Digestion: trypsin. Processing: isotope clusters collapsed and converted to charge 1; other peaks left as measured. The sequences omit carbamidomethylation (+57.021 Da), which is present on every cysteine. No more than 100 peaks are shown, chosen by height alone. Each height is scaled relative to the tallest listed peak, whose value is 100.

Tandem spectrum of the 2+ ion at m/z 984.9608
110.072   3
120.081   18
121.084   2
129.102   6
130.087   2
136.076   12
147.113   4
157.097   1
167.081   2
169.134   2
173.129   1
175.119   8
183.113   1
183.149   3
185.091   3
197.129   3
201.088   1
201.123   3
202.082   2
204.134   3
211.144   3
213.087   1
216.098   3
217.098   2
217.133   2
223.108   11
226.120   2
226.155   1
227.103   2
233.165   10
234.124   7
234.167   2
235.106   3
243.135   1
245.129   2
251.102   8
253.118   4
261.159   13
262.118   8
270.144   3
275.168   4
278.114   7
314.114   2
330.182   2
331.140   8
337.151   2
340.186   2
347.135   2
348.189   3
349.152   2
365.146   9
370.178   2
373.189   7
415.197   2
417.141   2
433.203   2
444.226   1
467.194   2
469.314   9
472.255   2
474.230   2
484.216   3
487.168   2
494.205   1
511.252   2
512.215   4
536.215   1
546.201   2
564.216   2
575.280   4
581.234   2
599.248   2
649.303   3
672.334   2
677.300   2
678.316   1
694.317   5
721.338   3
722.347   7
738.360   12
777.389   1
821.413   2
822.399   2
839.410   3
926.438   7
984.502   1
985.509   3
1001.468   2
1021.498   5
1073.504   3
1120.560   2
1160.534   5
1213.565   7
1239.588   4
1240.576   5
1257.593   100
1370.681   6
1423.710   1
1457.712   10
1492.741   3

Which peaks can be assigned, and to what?
120.08 Imm-F, 121.08 Imm-F+i, 136.08 Imm-Y, 157.10 internal PS-CO, 167.08 internal PS-H2O, 173.13 internal SL-CO, 175.12 y1, 183.11 internal SL-H2O, 183.15 internal LP-CO, 185.09 internal PS, 201.12 internal SL, 211.14 internal LP, 217.10 internal FS-H2O, 223.11 a2, 234.12 internal NF-CO, 235.11 internal FS, 251.10 b2, 262.12 internal NF, 278.11 internal YN, 330.18 internal FSL-H2O, 331.14 internal NFS-H2O, 337.15 a3, 347.14 b3-H2O, 348.19 internal FSL, 349.15 internal NFS, 365.15 b3, 467.19 internal SFMT, 484.22 a4, 494.21 b4-H2O, 512.22 b4, 581.23 b5-H2O, 599.25 b5, 694.32 b6-H2O, 721.34 y6-NH3, 738.36 y6, 839.41 y7, 926.44 y8, 1073.50 y9, 1160.53 y10, 1239.59 y11-H2O, 1240.58 y11-NH3, 1257.59 y11, 1370.68 y12, 1457.71 y13

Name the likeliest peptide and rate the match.
  SYNFSLPSFSTPSFMTR [very high, 99%]

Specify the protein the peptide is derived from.
Vesicle transport protein (SFRICE_034472, A0A2H1WCP2, Spodoptera frugiperda), residues 97 to 113 (not unique: other genes encoding it, 2).

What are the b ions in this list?
b2, b3, b4 and b5.

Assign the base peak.
At m/z 1257.593 the ion is y11, which denotes the last 11 residues (PSFSTPSFMTR), charge 1+.